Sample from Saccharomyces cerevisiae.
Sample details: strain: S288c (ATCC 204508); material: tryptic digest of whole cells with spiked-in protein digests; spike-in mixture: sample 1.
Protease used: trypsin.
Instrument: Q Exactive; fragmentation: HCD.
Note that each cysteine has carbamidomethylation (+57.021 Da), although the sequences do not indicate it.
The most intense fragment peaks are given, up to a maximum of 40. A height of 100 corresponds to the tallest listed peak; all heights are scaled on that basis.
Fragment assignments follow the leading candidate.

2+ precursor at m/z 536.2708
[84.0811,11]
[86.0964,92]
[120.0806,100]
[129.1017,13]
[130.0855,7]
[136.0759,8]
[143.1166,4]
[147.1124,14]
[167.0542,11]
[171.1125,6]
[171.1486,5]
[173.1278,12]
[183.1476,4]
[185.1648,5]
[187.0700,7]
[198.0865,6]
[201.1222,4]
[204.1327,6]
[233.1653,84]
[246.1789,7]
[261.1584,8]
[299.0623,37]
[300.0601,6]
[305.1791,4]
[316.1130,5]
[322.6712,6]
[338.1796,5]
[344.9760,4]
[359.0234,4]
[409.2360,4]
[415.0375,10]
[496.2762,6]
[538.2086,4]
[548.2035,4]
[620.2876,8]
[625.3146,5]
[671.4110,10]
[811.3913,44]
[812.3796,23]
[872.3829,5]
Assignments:
147.1124: y1+ +K
246.1789: y2+ +V
496.2762: y4+ +SY
625.3146: y5+ +E
811.3913: y7+ +GE
261.1584: b2+ +FI
129.1017: y1-H2O+
130.0855: y1-NH3+
233.1653: a2+
143.1166: int(IG-CO)
171.1125: int(IG)
187.0700: int(GE)
316.1130: int(GEE)
84.0811: K-NH3 immonium
86.0964: L/I immonium
120.0806: F immonium
136.0759: Y immonium
Sequences that fit:
  FIGEESYVK	almost certain
Modified residues: none
Theoretical neutral mass: 1070.5284 Da
Mass error: -1.3 ppm
Share of listed intensity explained: 69%
Cleavages seen: 5 of 8
Protein match: Inositol monophosphatase 1 (INM1, P38710)
Residues: 70-78
Species: Saccharomyces cerevisiae
Observed mass: 1070.527 Da
Order not fixed by the main ion series: F1-I2, G3-E4, S6-Y7